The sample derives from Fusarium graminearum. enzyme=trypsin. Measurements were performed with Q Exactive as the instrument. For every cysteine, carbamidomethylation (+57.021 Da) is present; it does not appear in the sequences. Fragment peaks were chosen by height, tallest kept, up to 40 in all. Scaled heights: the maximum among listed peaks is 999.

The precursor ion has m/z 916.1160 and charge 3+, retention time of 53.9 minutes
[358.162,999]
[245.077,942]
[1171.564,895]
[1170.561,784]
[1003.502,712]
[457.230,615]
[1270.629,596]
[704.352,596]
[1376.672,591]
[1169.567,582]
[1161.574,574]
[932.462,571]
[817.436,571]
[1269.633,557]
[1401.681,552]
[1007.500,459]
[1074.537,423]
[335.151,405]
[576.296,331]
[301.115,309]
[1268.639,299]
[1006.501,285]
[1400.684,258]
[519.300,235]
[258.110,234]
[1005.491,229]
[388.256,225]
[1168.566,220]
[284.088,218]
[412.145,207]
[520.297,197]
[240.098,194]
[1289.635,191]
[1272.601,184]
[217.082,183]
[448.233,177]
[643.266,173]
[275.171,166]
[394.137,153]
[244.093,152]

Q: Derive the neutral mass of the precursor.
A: The calculation (m/z − 1.00728) × 3 returns 2745.326 Da.

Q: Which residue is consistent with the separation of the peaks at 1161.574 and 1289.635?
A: Measured gap 128.061 versus residue mass 128.059: a match to glutamine (Q).

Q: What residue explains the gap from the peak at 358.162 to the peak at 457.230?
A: A residue mass of 99.068, that of valine (V), matches the observed gap of 99.068.

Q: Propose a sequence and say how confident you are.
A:
* DELVLSGNSLENVSQSAADIQQICR [0.99]

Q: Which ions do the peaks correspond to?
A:
mz,ion
217.082,a(2)
244.093,internal EN
245.077,b(2)
258.110,internal AAD
335.151,y(2)
358.162,b(3)
448.233,y(3)
457.230,b(4)
576.296,y(4)
704.352,y(5)
817.436,y(6)
932.462,y(7)
1003.502,y(8)
1074.537,y(9)
1161.574,y(10)
1272.601,y(11)-17
1289.635,y(11)
1376.672,y(12)

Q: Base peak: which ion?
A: At m/z 358.162 the ion is b(3), which denotes the first 3 residues (DEL), charge 1+.